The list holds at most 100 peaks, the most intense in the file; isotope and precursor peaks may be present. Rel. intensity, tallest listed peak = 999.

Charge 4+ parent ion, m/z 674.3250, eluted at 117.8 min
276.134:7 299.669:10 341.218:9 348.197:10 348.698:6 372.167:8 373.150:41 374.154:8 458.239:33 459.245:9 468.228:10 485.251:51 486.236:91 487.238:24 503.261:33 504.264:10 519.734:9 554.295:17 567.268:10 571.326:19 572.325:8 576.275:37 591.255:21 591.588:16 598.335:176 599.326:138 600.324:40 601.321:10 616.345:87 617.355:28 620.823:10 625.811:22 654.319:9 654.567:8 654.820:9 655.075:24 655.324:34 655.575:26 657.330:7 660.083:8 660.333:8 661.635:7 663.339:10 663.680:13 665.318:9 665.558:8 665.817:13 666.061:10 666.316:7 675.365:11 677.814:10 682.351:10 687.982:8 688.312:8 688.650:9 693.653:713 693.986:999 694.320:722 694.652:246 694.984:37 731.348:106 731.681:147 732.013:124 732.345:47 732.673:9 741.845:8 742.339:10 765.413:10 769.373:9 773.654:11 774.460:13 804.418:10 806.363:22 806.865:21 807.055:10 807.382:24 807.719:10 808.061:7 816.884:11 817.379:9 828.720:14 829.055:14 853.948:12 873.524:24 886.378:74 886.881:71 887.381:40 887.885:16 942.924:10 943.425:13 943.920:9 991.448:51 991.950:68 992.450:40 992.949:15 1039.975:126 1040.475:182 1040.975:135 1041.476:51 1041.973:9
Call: QFNLIPPIC(cam)EQAEYHM(ox)FQREK [90%]
Modified residues: carbamidomethylation on C9 and oxidation on M16; Formula: C120H180N32O35S2; Theoretical neutral mass: 2693.2730 Da; Error: -0.8 ppm; Bonds covered: 10 of 20; Order taken from the database: Q1-F2, N3-L4, A12-R19, E20-K21
Fragment assignments: 693.986 (y16^3 iso1), 694.320 (y16^3 iso2), 693.653 (y16^3), 694.652 (y16^3 iso3), 1040.475 (y16^2 iso1), 598.335 (b5-18), 731.681 (y17^3 iso1), 1040.975 (y16^2 iso2), 1039.975 (y16^2), 732.013 (y17^3 iso2), 731.348 (y17^3), 486.236 (b4-17), 616.345 (b5), 886.378 (y13^2), 886.881 (y13^2 iso1), 991.950 (y15^2 iso1), 1041.476 (y16^2 iso3), 991.448 (y15^2), 485.251 (b4-18), 732.345 (y17^3 iso3), 373.150 (b3-17), 887.381 (y13^2 iso2), 992.450 (y15^2 iso2), 503.261 (b4), 487.238 (b4-17 iso1), 806.363 (y12^2), 591.255 (y13^3), 806.865 (y12^2 iso1), 887.885 (y13^2 iso3), 591.588 (y13^3 iso1), 992.949 (y15^2 iso3), 943.425 (y14^2 iso1), 942.924 (y14^2), 807.055 (b19^3), 504.264 (b4 iso1), 677.814 (y10^2), 468.228 (int. PPIC(cam)), 943.920 (y14^2 iso2), 341.218 (int. NLI), 741.845 (y11^2), 374.154 (b3-17 iso1), 372.167 (b3-18), 276.134 (b2)

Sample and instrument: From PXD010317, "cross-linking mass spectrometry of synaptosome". Organism(s): Mus musculus. Conditions of this sample: run type: fraction series; strain: C57BL/6; material: hippocampus; extract: synaptosome fraction; treatment: DSSO cross-linking; fraction: SCX fraction 19. Peptides were generated by digestion with trypsin. Acquisition: CID on LTQ Orbitrap Elite.